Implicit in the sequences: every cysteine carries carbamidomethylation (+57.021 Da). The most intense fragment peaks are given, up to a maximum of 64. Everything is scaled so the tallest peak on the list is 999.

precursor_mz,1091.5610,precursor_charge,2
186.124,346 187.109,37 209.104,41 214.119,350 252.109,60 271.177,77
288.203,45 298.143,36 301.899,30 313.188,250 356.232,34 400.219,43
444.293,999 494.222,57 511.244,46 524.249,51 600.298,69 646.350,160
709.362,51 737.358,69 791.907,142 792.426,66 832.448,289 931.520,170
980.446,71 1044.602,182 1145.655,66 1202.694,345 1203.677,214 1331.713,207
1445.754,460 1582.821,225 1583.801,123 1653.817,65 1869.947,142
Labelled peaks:
288.203,y2
444.293,y4
646.350,y6
832.448,y8
931.520,y9
1044.602,y10
1145.655,y11
1331.713,y13
1445.754,y14
1582.821,y15
791.907,y15 2+
1869.947,y18
214.119,b2
313.188,b3
400.219,b4
600.298,b6
737.358,b7
980.446,b9
271.177,y2-NH3
511.244,b5-H2O
186.124,a2
709.362,a7
187.109,internal-VS
209.104,internal-AH
252.109,internal-HN
Sequences that fit:
1. NVVSEAHNEGTIVSVSDGVIR | near certain
Explained intensity: 82% | Bond coverage: 14 of 20 | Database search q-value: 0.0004

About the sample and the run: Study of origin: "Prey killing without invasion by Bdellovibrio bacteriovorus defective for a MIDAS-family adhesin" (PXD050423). Sample conditions: organism: Escherichia coli prey with Bdellovibrio bacteriovorus predator; strain: B. bacteriovorus HD100 Δbd0875 on E. coli S17-1; material: empty bdelloplasts enriched by Percoll gradient; genotype: predator deletion of bd0875 (MIDAS adhesin). The digest was prepared with trypsin. Instrument = Q Exactive; fragmentation = HCD.